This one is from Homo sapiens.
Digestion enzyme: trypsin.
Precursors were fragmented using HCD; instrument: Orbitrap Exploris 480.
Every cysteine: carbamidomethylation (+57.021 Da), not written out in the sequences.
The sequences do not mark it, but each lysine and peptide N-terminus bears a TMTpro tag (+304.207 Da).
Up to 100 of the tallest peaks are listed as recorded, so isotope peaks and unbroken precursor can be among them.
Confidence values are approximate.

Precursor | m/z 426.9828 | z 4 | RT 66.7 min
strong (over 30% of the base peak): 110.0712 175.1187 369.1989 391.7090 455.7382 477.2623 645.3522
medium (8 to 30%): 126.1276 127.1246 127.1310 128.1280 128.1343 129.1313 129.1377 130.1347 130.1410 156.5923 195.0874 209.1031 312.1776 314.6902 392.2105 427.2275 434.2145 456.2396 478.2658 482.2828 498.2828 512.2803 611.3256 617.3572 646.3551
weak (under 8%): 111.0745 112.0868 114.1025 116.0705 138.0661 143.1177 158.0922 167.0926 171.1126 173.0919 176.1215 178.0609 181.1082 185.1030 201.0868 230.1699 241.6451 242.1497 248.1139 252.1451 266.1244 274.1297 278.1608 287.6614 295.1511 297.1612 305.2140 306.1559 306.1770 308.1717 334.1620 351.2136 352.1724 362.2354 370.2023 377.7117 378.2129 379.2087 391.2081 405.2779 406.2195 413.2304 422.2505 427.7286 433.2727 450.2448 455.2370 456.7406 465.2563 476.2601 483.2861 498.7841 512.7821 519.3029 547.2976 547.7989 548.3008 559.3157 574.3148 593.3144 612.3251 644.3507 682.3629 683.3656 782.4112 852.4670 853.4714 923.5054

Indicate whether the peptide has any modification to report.
The answer is no.

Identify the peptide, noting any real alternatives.
GDPAHAGLAELGHR
Confidence: very high
Alternatives: none found

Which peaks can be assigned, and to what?
110.0712 immonium H, 111.0745 immonium H 13C, 112.0868 immonium R-NH3, 126.1276 reporter ion, 127.1246 reporter ion, 127.1310 reporter ion, 128.1280 reporter ion, 128.1343 reporter ion, 129.1313 reporter ion, 129.1377 reporter ion, 130.1347 reporter ion, 130.1410 reporter ion, 143.1177 internal-GL-CO, 156.5923 y2^2, 158.0922 y1-NH3, 167.0926 internal-GH-CO, 171.1126 internal-GL, 173.0919 internal-AE-CO, 175.1187 y1, 176.1215 y1 13C, 181.1082 internal-AH-CO, 185.1030 y3^2, 195.0874 internal-GH, 201.0868 internal-AE, 209.1031 internal-AH, 241.6451 y4^2, 242.1497 internal-AGL, 266.1244 internal-HAG, 295.1511 y2-NH3, 297.1612 y5-H2O^2, 305.2140 cleaved tag, 306.1559 internal-PAH, 308.1717 internal-LGH, 312.1776 y2, 352.1724 y3-NH3, 362.2354 b1, 369.1989 y3, 370.2023 y3 13C, 379.2087 internal-HAGL, 391.7090 b5^2, 392.2105 b5^2 13C, 434.2145 internal-PAHAG, 455.7382 b7^2, 456.2396 b7^2 13C, 456.7406 b7^2 13C2, 465.2563 y4-NH3, 477.2623 b2, 478.2658 b2 13C, 482.2828 y4, 483.2861 y4 13C, 512.2803 b8^2, 512.7821 b8^2 13C, 547.2976 internal-PAHAGL, 547.7989 b9^2, 548.3008 b9^2 13C, 574.3148 b3, 593.3144 y5-H2O, 611.3256 y5, 612.3251 y5 13C, 617.3572 a4, 645.3522 b4, 646.3551 b4 13C, 682.3629 y6, 683.3656 y6 13C, 782.4112 b5, 852.4670 y8, 853.4714 y8 13C, 923.5054 y9

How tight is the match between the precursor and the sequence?
Taking 426.9830 as the calculated m/z, the error equals -0.4 ppm.